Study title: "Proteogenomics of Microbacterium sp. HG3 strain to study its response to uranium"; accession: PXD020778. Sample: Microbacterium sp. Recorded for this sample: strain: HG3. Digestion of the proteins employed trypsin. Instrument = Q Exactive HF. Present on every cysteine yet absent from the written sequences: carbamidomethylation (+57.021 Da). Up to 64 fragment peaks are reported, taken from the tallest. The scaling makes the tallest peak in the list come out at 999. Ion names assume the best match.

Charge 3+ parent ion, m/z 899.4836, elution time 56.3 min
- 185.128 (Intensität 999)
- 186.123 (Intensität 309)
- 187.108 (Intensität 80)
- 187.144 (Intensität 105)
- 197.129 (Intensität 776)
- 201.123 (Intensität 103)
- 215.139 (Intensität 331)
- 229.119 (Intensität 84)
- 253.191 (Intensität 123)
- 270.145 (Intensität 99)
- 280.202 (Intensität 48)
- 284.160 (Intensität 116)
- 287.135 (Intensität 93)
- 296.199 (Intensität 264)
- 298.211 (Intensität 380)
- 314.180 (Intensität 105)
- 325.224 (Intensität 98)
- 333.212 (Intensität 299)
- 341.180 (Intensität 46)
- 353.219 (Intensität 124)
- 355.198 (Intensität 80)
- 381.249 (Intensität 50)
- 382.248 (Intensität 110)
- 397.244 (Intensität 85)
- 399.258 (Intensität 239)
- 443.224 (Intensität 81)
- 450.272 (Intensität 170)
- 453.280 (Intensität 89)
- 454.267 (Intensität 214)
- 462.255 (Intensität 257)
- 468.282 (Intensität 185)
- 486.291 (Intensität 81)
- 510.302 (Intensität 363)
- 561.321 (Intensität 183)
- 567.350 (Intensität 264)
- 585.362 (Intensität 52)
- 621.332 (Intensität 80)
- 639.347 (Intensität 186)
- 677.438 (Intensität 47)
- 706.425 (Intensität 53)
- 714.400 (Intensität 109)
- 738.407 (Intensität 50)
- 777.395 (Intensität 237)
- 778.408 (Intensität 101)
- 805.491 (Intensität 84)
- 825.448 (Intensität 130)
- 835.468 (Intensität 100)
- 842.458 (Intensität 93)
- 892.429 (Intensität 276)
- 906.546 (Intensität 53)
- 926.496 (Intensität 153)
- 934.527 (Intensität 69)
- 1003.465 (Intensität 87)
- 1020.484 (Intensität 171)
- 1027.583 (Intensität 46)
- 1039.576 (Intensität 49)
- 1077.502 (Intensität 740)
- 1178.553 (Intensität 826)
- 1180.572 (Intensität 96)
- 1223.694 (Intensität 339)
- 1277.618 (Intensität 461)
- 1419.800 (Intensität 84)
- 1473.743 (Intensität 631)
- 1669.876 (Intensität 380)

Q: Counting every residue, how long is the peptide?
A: 27 residues long.

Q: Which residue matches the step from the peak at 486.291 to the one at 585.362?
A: Delta = 99.071; match: valine (V) (residue mass 99.068).

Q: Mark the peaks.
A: 333.212 -> y3 +SVK | 462.255 -> y4 +E | 561.321 -> y5 +V | 777.395 -> y7 +SE | 892.429 -> y8 +D | 1020.484 -> y9 +Q | 1077.502 -> y10 +G | 1178.553 -> y11 +T | 1277.618 -> y12 +V | 1473.743 -> y14 +PV | 1669.876 -> y16 +PV | 185.128 -> b2 +AI | 298.211 -> b3 +I | 399.258 -> b4 +T | 486.291 -> b5 +S | 585.362 -> b6 +V | 714.400 -> b7 +Q(deam) | 842.458 -> b9 +GA | 1027.583 -> b11 +GK | 1223.694 -> b13 +PV | 1419.800 -> b15 +PV | 1003.465 -> y9-NH3 | 280.202 -> b3-H2O | 381.249 -> b4-H2O | 468.282 -> b5-H2O | 567.350 -> b6-H2O | 186.123 -> int(GK) | 187.108 -> int(SV) | 187.144 -> int(IT-CO) | 197.129 -> int(PV) | 201.123 -> int(VT) | 215.139 -> int(IT) | 229.119 -> int(VQ(deam)) | 287.135 -> int(TGQ) | 314.180 -> int(GAGK) | 325.224 -> int(KPV) | 397.244 -> int(PVVT) | 454.267 -> int(PVVTG)

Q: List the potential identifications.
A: AIITSVQ(deam)GAGKPVPVVTGQDSEVESVK
Confidence: confident, 98%

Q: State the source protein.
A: Sugar ABC transporter substrate-binding protein (chvE, A0ACD4B2R9, Microbacterium maritypicum), residues 262 to 288 (not unique: other genes encoding it, 1).